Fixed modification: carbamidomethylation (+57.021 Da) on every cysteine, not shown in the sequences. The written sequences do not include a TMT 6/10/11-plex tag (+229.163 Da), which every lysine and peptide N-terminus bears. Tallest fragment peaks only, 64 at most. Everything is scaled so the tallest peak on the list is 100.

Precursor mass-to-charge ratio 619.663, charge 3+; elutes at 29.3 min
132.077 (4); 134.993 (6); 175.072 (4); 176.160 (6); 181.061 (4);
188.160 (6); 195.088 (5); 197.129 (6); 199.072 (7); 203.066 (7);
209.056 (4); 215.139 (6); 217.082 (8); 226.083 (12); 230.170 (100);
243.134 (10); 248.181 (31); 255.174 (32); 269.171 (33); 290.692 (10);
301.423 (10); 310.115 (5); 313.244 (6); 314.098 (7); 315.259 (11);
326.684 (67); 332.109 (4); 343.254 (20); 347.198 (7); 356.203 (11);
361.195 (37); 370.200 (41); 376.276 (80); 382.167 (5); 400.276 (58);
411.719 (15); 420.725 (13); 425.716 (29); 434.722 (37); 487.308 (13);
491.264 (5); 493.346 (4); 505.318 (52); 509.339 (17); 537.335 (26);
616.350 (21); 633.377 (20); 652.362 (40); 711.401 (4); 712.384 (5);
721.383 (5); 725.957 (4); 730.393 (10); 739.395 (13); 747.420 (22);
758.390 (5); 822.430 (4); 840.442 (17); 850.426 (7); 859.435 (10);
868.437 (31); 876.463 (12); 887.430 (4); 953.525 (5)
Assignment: IGHDSELENQEK, 99%
Modified residues: only the fixed ones
Chemical formula: C73[13C]8H131N19[15N]2O28
Matched intensity: 80%
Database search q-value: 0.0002
From protein: Cytoplasmic dynein 1 intermediate chain 1 (Dync1i1, O88485)
Taxon: Mus musculus
Observed mass: 1855.967 Da
Residues whose order the peaks leave open: none
Annotated peaks: [(175.072, "internal DS-CO"), (195.088, "internal GH"), (199.072, "internal SE-H2O"), (203.066, "internal DS"), (215.139, "internal EL-CO"), (217.082, "internal SE"), (230.170, "intact tag"), (243.134, "internal EL"), (269.171, "b3++"), (310.115, "internal GHD"), (314.098, "internal DSE-H2O"), (315.259, "a1"), (326.684, "b4++"), (332.109, "internal DSE"), (343.254, "b1"), (361.195, "b5-H2O++"), (370.200, "b5++"), (376.276, "y1"), (400.276, "b2"), (425.716, "b6-H2O++"), (434.722, "b6++"), (487.308, "y2-H2O"), (491.264, "b7++"), (505.318, "y2"), (509.339, "a3"), (537.335, "b3"), (616.350, "y3-NH3"), (633.377, "y3"), (652.362, "b4"), (711.401, "a5"), (721.383, "b5-H2O"), (730.393, "y4-NH3"), (739.395, "b5"), (747.420, "y4"), (840.442, "a6"), (850.426, "b6-H2O"), (859.435, "y5-NH3"), (868.437, "b6"), (876.463, "y5")]

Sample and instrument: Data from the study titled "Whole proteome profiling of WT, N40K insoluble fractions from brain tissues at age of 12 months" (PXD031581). The sample was obtained from Mus musculus. Protein cleavage by trypsin. Instrument used: Q Exactive HF. Fragmentation used: HCD.